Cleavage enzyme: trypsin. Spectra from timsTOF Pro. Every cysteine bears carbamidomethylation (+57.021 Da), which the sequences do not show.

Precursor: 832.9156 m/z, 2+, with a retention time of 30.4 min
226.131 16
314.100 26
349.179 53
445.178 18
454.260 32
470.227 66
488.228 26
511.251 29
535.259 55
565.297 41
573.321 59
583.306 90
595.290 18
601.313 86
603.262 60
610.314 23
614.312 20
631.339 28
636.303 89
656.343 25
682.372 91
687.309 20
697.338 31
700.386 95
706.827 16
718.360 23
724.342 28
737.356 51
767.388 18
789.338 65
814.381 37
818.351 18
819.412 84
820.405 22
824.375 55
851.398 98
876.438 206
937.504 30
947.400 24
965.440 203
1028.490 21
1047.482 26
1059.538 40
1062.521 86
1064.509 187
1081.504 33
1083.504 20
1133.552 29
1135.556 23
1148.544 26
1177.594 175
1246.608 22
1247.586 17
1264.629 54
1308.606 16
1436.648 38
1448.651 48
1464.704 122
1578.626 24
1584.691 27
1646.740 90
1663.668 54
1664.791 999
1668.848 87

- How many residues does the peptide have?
  Length: 15 residues.

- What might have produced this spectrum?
  SLAESLVNNTTWSSR
How sure: 0.99
Not ruled out: none found

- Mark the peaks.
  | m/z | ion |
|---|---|
| 349.179 | y3+ |
| 470.227 | b5-H2O+ |
| 535.259 | y4+ |
| 573.321 | a6+ |
| 583.306 | b6-H2O+ |
| 601.313 | b6+ |
| 636.303 | y5+ |
| 682.372 | b7-H2O+ |
| 697.338 | y12++ |
| 700.386 | b7+ |
| 724.342 | y13-NH3++ |
| 737.356 | y6+ |
| 851.398 | y7+ |
| 965.440 | y8+ |
| 1047.482 | y9-NH3+ |
| 1064.509 | y9+ |
| 1177.594 | y10+ |
| 1246.608 | y11-H2O+ |
| 1264.629 | y11+ |
| 1464.704 | y13+ |